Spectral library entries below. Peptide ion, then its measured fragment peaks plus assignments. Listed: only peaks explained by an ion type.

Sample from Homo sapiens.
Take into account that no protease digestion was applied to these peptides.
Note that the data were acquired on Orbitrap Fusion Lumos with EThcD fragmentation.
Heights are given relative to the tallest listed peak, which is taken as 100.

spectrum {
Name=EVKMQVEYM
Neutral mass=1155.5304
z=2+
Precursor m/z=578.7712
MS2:
136.076;41.6 <imm Y>
374.241;53.5 <c3>
505.283;92.0 <c4>
633.341;40.0 <c5>
732.411;39.8 <c6>
861.452;79.4 <c7>
1024.513;100.0 <c8>
}
Conf.: 99%

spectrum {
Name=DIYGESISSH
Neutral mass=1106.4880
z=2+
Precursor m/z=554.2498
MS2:
136.075;25.3 <imm Y>
156.077;21.8 <y1>
201.124;47.4 <a2>
243.109;15.9 <y2>
330.142;12.7 <y3>
427.208;9.2 <z4>
428.214;10.3 <z4+H>
515.247;100.0 <z5+H>
530.257;53.4 <y5>
643.277;12.7 <z6>
659.301;7.7 <y6>
700.302;9.2 <z7>
701.310;10.9 <z7+H>
716.319;40.7 <y7>
760.350;13.5 <b7-H2O>
794.381;12.6 <c7-H>
863.371;20.0 <z8>
879.383;20.1 <y8>
969.446;18.2 <c9>
}
Conf.: 99%

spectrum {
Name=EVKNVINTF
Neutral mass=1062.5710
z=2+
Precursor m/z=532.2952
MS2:
120.081;17.9 <imm F>
166.086;18.5 <y1>
201.124;14.9 <a2>
373.235;24.6 <c3-H>
374.240;49.5 <c3>
488.287;100.0 <c4>
587.355;37.6 <c5>
700.440;17.8 <c6>
814.483;31.5 <c7>
819.453;14.8 <z7>
915.530;84.9 <c8>
}
Conf.: 90%

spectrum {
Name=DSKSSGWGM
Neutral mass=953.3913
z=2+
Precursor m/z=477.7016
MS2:
150.059;17.8 <y1>
159.092;11.7 <imm W>
207.081;11.0 <y2>
347.181;48.5 <c3-H>
434.213;31.7 <c4-H>
521.248;6.2 <c5-H>
522.252;11.7 <c5>
579.274;22.1 <c6>
624.247;12.1 <y6>
748.321;12.1 <b7>
765.351;55.2 <c7>
822.374;100.0 <c8>
}
Conf.: 99%

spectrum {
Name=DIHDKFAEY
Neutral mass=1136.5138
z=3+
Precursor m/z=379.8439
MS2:
110.072;33.4 <imm H>
120.081;22.1 <imm F>
136.076;45.9 <imm Y>
182.082;36.5 <y1>
201.124;54.6 <a2>
253.094;19.6 <int(HD)>
293.114;26.9 <y2-H2O>
348.166;13.5 <b3-H2O>
366.179;32.5 <b3>
455.210;34.6 <y7++>
481.205;22.1 <b4>
498.233;24.7 <c4>
609.302;13.7 <b5>
626.327;69.5 <c5>
641.309;26.8 <z5>
772.355;24.4 <y6>
773.395;100.0 <c6>
844.433;72.9 <c7>
893.394;74.4 <z7>
956.456;12.4 <b8>
973.476;15.0 <c8>
}
Conf.: 99%

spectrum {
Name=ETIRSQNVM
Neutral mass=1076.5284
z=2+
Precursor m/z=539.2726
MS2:
516.303;52.4 <c4-H>
603.339;21.7 <c5-H>
604.342;79.6 <c5>
732.403;66.9 <c6>
734.366;26.1 <y6>
931.469;18.1 <y8-NH3>
945.515;100.0 <c8>
}
Conf.: 98%